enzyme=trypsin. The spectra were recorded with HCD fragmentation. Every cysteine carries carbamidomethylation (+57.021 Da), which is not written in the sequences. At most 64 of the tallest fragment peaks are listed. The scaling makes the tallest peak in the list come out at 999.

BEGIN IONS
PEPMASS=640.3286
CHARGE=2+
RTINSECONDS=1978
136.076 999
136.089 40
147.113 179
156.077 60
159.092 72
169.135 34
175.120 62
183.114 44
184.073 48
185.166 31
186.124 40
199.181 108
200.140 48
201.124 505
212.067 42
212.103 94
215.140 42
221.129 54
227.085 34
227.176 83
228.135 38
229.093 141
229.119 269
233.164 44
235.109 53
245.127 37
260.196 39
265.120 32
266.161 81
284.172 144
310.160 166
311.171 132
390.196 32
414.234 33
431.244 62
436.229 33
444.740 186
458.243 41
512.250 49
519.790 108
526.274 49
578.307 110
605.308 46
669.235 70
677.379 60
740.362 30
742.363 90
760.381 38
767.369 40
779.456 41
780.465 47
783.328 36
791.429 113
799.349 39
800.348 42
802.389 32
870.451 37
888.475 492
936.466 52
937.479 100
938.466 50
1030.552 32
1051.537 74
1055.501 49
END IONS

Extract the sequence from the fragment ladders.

The 2+ precursor ion, m/z 640.3286, has neutral mass 1278.643 Da.

In the y series, reading runs from the C-terminus and begins at water plus a proton (19.018):
y1 147.113: +128.095 = K
y2 284.172: +137.059 = H
y3 431.244: +147.072 = F
y4 578.307: +147.063 = F
y5 677.379: +99.072 = V
y6 791.429: +114.050 = N
y7 888.475: +97.046 = P
y8 1051.537: +163.062 = Y
Final y -> MH+: 228.11 = possibly D + L/I, or E + V, or M + P

What the steps support is [gap 228.11]YPNVFFHK; they leave the rest open.

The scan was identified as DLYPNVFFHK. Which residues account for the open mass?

228.11 Da is DL, whose residues add up to 228.111.
Whole peptide: calculated 1278.640 Da, measured 1278.643.

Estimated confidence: 99%
Identified fragments:
- y1, 147.113
- y2, 284.172
- y3, 431.244
- y4, 578.307
- y5, 677.379
- y6, 791.429
- y7, 888.475
- y7++, 444.740
- y8, 1051.537
- y8++, 526.274
- b2, 229.119
- y2-H2O, 266.161
- y7-NH3++, 436.229
- a2, 201.124
- PN internal, 212.103
- PNV internal, 311.171
- PNVF internal, 458.243
- PNVFF internal, 605.308
- imm(Y), 136.076